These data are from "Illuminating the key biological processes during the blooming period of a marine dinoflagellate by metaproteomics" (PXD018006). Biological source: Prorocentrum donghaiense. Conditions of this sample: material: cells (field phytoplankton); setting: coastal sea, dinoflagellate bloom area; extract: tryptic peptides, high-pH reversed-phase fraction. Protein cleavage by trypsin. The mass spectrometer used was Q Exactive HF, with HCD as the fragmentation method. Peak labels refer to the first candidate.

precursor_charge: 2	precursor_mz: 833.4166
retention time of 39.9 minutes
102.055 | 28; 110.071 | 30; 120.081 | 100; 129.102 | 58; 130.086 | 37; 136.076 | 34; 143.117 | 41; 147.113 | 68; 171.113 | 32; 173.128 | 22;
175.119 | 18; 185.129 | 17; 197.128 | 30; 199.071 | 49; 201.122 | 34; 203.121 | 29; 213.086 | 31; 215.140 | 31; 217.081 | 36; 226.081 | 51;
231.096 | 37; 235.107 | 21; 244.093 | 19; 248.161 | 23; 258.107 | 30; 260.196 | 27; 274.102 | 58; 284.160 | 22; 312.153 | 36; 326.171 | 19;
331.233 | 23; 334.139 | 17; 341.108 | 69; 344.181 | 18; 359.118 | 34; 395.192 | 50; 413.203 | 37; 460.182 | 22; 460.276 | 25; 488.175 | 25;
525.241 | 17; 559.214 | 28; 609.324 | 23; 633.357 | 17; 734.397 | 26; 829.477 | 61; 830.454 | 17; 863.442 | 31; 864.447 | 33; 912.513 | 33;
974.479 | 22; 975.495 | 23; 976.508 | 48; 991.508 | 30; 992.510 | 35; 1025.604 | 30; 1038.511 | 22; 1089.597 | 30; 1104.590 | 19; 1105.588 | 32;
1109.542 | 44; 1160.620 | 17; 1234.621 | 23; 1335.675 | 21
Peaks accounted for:
- y1 +K, 147.113
- y2 +L, 260.196
- y3 +A, 331.233
- y4 +E, 460.276
- y8, 829.477
- y9 +M[+15.9949], 976.508
- y10 +L, 1089.597
- y11 +A, 1160.620
- b2 +EN, 244.093
- b3 +D, 359.118
- y1-H2O, 129.102
- y1-NH3, 130.086
- y9-CH4SO, 912.513
- y10-CH4SO, 1025.604
- b2-H2O, 226.081
- b3-H2O, 341.108
- b4-H2O, 488.175
- b5-H2O, 559.214
- a1, 102.055
- DFA internal, 334.139
- F immonium, 120.081
Likeliest peptide: ENDFALM[+15.9949]GAQIEALK (prob. 0.90)
Modifications: oxidation on M7 | Formula: C72H116N18O25S | Precursor error: +6.4 ppm | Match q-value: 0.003